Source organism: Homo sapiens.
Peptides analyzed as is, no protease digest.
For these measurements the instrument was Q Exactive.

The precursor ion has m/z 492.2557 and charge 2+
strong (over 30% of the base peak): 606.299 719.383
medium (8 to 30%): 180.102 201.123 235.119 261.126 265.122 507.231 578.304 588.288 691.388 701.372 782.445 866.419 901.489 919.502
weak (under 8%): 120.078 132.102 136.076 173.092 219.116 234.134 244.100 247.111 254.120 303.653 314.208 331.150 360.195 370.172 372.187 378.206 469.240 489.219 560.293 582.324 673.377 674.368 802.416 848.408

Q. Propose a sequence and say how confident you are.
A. HPNSAVLM[Oxidation]V [very high, 99%]

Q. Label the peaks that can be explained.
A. 201.123 y2-64, 235.119 b2, 247.111 y2-18, 254.120 b5^2, 261.126 internal LM[Oxidation], 265.122 y2, 303.653 b6^2, 314.208 y3-64, 331.150 b3-18, 360.195 b7^2, 370.172 internal PNSA, 372.187 internal NSAV, 378.206 y3, 469.240 internal PNSAV, 489.219 b5-18, 507.231 b5, 578.304 a6, 582.324 internal PNSAVL, 588.288 b6-18, 606.299 b6, 691.388 a7, 701.372 b7-18, 719.383 b7, 782.445 y8-64, 802.416 b8-64, 848.408 b8-18, 866.419 b8

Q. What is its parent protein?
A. WD repeat-containing protein 43 (WDR43, Q15061), residues 516 to 524.

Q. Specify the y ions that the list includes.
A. y2 and y3.

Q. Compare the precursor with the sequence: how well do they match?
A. The calculated m/z is 492.2526, so the error is +6.3 ppm.

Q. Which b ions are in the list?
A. b2, b5, b6, b7 and b8.